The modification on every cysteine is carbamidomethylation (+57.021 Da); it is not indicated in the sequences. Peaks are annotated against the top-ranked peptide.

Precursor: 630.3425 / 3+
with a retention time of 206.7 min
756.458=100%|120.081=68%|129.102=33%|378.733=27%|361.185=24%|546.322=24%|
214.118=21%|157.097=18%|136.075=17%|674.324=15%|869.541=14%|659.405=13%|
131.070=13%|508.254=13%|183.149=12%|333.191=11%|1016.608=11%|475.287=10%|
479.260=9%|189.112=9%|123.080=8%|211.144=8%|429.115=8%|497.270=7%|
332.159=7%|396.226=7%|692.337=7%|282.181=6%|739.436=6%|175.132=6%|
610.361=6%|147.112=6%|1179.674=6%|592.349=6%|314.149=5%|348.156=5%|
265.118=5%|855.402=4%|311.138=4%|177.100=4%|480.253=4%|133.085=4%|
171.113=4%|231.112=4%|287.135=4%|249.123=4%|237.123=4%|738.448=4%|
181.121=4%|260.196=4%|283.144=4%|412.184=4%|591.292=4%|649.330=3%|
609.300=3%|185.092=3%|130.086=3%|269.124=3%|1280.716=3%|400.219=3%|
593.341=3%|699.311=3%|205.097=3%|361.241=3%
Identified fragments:
y1	147.112
y2	260.196
y3	361.241
y4	475.287
y5	546.322
y6	659.405
y7	756.458
y7++	378.733
y8	869.541
y9	1016.608
y10	1179.674
y11	1280.716
b1	157.097
b2	214.118
b3	361.185
b4	508.254
b5	609.300
y1-NH3	130.086
y7-H2O	738.448
y7-NH3	739.436
b5-H2O	591.292
b6-H2O	692.337
b7-H2O	855.402
a1	129.102
a3	333.191
internal-GF-CO	177.100
internal-LP-CO	183.149
internal-GF	205.097
internal-LP	211.144
internal-FT-H2O	231.112
internal-TY-CO	237.123
internal-FT	249.123
internal-TY	265.118
internal-ANT-H2O	269.124
internal-PLA	282.181
internal-YF-CO	283.144
internal-ANT	287.135
internal-YF	311.138
internal-LANT	400.219
internal-TYF	412.184
internal-PLANT	497.270
Imm-F	120.081
Imm-Y	136.075
Assignment: (carb)-LGFFTTYFLPLANTLK [99%]
Monoisotopic mass: 1888.0135 Da | Error: -4.1 ppm | Intensity explained: 80% | Cleavages seen: 15 of 15 | Protein match: RRP12-like protein (RRP12, Q5JTH9) | Location: 582-597 | Species: Homo sapiens

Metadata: The sample was sourced from Homo sapiens. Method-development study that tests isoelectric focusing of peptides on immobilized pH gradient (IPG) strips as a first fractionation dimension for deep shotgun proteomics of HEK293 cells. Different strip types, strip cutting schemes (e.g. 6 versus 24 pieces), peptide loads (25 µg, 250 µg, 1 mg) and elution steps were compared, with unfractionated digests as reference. The sample: run type: fraction series; strain: HEK293; material: cells; dose: 1 mg peptide; fraction: 04. Proteolytic enzyme: trypsin. Fragmentation by HCD.